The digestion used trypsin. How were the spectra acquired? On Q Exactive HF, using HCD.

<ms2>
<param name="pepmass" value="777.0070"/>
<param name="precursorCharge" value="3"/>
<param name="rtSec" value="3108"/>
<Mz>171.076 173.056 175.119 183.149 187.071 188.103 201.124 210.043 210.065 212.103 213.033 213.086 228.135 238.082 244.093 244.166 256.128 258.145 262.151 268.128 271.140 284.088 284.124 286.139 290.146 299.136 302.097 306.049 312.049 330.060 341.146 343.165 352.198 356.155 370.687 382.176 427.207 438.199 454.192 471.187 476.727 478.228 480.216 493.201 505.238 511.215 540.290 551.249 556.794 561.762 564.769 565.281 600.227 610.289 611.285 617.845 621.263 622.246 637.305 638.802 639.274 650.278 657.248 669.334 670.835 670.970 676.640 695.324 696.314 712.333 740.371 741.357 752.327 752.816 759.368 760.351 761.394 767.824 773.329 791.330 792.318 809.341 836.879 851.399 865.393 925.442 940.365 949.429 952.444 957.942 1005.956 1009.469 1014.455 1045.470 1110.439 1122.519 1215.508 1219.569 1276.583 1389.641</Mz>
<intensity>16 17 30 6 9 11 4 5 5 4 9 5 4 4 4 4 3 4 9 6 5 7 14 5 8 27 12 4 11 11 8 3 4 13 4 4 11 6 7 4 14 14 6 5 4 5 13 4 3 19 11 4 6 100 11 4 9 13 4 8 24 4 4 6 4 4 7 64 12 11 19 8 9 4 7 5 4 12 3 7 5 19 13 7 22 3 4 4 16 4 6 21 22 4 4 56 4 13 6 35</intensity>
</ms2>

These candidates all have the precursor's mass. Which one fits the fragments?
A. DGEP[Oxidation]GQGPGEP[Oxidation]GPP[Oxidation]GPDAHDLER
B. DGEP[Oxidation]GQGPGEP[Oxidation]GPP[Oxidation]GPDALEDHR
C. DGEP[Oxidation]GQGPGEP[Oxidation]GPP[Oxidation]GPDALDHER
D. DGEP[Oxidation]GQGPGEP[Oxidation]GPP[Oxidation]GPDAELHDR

Option: D; peptide: DGEP[Oxidation]GQGPGEP[Oxidation]GPP[Oxidation]GPDAELHDR.

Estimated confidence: 90%
Peak annotations: 171.076 = internal P[Oxidation]G; 173.056 = b2; 175.119 = y1; 187.071 = internal GE; 212.103 = internal GPG; 213.086 = internal PD; 268.128 = internal P[Oxidation]GP; 284.088 = b3-H2O; 284.124 = internal PGE; 290.146 = y2; 299.136 = internal P[Oxidation]GQ; 302.097 = b3; 341.146 = internal GPGE; 356.155 = internal P[Oxidation]GQG; 370.687 = y6++; 427.207 = y3; 438.199 = internal P[Oxidation]GPP[Oxidation]G; 454.192 = internal PGEP[Oxidation]G; 476.727 = y8++; 505.238 = y9++; 540.290 = y4; 551.249 = internal PGEP[Oxidation]GP; 561.762 = y10++; 600.227 = b6; 610.289 = y11++; 638.802 = y12++; 657.248 = b7; 669.334 = y5; 676.640 = y20+++; 695.324 = y13++; 740.371 = y6; 836.879 = y16++; 865.393 = y17++; 940.365 = b10; 949.429 = y19-NH3++; 952.444 = y8; 957.942 = y19++; 1005.956 = y20-NH3++; 1009.469 = y9; 1014.455 = y20++; 1110.439 = b12; 1122.519 = y10; 1219.569 = y11; 1276.583 = y12; 1389.641 = y13